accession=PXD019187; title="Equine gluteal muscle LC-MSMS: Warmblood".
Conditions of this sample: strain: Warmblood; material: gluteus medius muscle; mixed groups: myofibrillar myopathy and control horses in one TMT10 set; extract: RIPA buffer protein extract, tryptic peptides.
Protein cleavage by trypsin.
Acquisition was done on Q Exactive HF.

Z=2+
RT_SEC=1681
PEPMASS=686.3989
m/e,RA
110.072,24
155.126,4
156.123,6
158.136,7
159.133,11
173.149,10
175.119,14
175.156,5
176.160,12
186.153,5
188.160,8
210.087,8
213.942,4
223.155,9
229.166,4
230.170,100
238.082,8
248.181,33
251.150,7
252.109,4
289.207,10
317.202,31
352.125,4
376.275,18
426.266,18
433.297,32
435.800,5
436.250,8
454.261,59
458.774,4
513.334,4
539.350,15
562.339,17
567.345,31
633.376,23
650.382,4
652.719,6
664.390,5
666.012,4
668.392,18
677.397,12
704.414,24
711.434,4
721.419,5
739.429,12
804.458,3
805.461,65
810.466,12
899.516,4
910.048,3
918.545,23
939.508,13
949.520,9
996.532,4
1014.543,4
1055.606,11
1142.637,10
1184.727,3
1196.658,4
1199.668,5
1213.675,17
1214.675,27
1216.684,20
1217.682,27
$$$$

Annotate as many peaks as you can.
[(376.275, "y1 +K[TMT6plex]"), (433.297, "y2 +G"), (562.339, "y3 +E"), (633.376, "y4 +A"), (704.414, "y5 +A"), (805.461, "y6 +T"), (918.545, "y7 +I"), (1055.606, "y8 +H"), (317.202, "b1 +[TMT6plex]-S"), (454.261, "b2 +H"), (567.345, "b3 +I"), (668.392, "b4 +T"), (739.429, "b5 +A"), (810.466, "b6 +A"), (939.508, "b7 +E"), (996.532, "b8 +G"), (436.250, "b2-H2O"), (650.382, "b4-H2O"), (721.419, "b5-H2O"), (289.207, "a1"), (426.266, "a2"), (539.350, "a3"), (711.434, "a5"), (677.397, "precursor-H2O^2+"), (223.155, "internal HI-CO"), (251.150, "internal HI"), (110.072, "imm(H)"), (230.170, "tag ion")]

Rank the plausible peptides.
[TMT6plex]-SHITAAEGK[TMT6plex] (0.99)

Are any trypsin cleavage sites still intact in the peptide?
No.

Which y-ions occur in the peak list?
y1, y2, y3, y4, y5, y6, y7 and y8.